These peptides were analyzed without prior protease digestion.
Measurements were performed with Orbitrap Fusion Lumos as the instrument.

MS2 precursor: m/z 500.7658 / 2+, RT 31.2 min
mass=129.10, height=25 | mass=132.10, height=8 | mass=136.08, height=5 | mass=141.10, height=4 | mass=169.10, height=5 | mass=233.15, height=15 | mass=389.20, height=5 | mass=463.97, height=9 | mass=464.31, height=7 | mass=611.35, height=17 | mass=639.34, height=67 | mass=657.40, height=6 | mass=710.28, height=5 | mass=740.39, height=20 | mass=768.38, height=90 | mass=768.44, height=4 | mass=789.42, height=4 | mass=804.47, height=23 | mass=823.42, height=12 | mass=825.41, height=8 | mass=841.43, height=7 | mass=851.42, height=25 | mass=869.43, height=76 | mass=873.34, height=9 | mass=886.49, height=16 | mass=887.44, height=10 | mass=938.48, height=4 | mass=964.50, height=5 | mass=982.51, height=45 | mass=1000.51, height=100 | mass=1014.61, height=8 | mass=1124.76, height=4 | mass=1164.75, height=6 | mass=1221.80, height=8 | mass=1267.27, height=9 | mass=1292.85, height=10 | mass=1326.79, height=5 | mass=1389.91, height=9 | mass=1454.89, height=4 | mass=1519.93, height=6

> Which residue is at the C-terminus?
L/I, that is, leucine or isoleucine.

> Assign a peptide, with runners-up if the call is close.
TMRLHETL (0.99)

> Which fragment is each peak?
768.38 is b6; 869.43 is b7; 639.34 is b5; 851.42 is b7-H2O; 740.39 is a6; 233.15 is y2; 132.10 is y1; 841.43 is a7; 389.20 is b3; 768.44 is y6

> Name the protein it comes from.
Nuclear mitotic apparatus protein 1 (NUMA1, Q14980), residues 289 to 296.